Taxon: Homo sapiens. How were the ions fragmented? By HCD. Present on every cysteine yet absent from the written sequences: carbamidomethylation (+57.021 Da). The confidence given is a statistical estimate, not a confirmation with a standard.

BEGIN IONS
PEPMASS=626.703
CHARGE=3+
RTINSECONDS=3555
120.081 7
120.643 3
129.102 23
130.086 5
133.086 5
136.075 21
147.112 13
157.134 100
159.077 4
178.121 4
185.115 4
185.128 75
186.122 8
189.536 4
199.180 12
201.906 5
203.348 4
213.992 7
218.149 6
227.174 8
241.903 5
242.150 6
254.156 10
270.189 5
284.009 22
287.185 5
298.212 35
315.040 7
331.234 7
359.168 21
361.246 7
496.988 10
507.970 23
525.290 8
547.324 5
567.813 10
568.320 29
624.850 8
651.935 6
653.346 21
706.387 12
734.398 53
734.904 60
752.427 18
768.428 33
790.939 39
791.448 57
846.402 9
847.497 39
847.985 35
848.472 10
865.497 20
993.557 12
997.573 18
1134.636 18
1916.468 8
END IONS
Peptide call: ALLLGYLHDFLKYLAK (confident)
Observed mass: 1877.087 Da
Residues the ladder does not order: A1-L2, G5-L7, D9-Y13
Interpreted peaks:
mz,ion
120.081,Imm-F
129.102,y1-H2O
130.086,y1-NH3
136.075,Imm-Y
147.112,y1
157.134,a2
185.128,b2
199.180,int. LL-CO
218.149,y2
227.174,int. LL
298.212,b3
331.234,y3
567.813,y9++
734.398,y12++
734.904,y12++ M+1
790.939,y13++
791.448,y13++ M+1
847.497,y14++
997.573,y8
1134.636,y9